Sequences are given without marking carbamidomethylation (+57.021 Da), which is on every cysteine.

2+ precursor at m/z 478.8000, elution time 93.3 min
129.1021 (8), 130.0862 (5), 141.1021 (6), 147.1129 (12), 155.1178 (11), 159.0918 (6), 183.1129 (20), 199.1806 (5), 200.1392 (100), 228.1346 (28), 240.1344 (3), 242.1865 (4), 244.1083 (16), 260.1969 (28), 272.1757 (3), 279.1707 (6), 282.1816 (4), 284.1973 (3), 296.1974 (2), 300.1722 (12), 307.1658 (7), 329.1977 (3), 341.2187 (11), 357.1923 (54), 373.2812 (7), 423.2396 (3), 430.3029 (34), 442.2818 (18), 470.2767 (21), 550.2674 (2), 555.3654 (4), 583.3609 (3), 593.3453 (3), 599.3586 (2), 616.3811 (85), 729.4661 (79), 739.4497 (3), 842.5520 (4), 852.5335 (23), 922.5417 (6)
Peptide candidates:
  NLIWGILK	very high, 99%
Modified residues: none; Calculated monoisotopic mass: 955.5855 Da; Intensity explained: 80%; Backbone bonds with an ion: 7 of 7; Neutral mass: 955.585 Da; Stretches of unproven order: none
Peak assignments: [(129.10, "y1-H2O"), (130.09, "y1-NH3"), (147.11, "y1"), (159.09, "W immonium"), (200.14, "a2"), (228.13, "b2"), (242.19, "y2-H2O"), (244.11, "int. WG"), (260.20, "y2"), (272.18, "int. IW-CO"), (284.20, "int. GIL"), (300.17, "int. IW"), (341.22, "b3"), (357.19, "int. IWG"), (373.28, "y3"), (430.30, "y4"), (470.28, "int. LIWG"), (599.36, "y5-NH3"), (616.38, "y5"), (729.47, "y6"), (842.55, "y7")]

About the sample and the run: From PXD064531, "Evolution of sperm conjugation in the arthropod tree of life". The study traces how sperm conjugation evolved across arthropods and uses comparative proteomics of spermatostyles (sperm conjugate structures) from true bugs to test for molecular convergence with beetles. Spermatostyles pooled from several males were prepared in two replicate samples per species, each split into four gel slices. Recorded for this sample: organism: Cuerna striata; material: spermatostyles (pooled from several males); extract: SDS-PAGE gel slice, in-gel tryptic digest; fraction: gel slice 3. Enzyme used for proteolysis: trypsin. Run on Orbitrap Fusion Lumos.